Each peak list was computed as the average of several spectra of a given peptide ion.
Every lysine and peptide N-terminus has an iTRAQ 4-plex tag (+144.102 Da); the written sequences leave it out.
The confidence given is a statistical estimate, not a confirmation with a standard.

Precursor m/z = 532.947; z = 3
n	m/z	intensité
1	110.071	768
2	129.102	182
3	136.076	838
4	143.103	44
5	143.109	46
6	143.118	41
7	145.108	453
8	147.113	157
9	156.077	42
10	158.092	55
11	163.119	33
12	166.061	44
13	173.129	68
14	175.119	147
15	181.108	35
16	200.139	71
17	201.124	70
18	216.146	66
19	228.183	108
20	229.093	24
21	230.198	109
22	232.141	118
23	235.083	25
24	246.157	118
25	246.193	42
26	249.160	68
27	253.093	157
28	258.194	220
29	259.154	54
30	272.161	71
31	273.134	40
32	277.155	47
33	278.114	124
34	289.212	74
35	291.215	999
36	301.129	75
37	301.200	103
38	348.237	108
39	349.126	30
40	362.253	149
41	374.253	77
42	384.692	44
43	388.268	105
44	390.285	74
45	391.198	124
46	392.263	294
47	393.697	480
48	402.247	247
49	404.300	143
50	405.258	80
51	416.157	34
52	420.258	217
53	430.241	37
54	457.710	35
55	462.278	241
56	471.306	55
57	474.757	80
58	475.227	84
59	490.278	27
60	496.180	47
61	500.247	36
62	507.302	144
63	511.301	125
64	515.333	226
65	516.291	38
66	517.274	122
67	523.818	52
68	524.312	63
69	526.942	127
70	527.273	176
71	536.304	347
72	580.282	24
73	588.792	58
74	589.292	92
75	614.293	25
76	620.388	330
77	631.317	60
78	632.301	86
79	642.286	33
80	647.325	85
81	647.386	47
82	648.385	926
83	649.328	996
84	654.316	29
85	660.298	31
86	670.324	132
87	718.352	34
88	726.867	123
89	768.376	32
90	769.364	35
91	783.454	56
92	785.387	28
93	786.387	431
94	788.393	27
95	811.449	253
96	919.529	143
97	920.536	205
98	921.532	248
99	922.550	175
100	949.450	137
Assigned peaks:
Imm-H 110.071
Imm-Y 136.076
whole tag 145.108
a1 230.198
int. IY-CO 249.160
int. HD 253.093
b1 258.194
int. YH-CO 273.134
int. IY 277.155
int. YN 278.114
y1 291.215
int. YH 301.129
y5-H2O^2 384.692
int. YNI 391.198
y5^2 393.697
y2-H2O 402.247
int. YHD 416.157
y2 420.258
b6^2 474.757
y6^2 475.227
int. HDNE 496.180
a3 507.302
y3-H2O 516.291
parent-H2O^3 526.942
parent-NH3^3 527.273
b8-H2O^2 580.282
y8^2 588.792
b8^2 589.292
a4 620.388
y4-H2O 631.317
y4-NH3 632.301
b4 648.385
y4 649.328
y9^2 670.324
y5-H2O 768.376
y5-NH3 769.364
a5 783.454
y5 786.387
b5 811.449
y6 949.450
Suggested sequence: IYNIYHDNEK, 99%
PTMs: only the fixed ones
Chemical formula: C67[13C]6H109N17[15N]2O21
Theoretical neutral mass: 1595.8187 Da
Share of listed intensity explained: 63%
Bond coverage: 7 of 9

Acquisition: Origin (species): Plasmodium falciparum. Tandem mass spectra were obtained by HCD.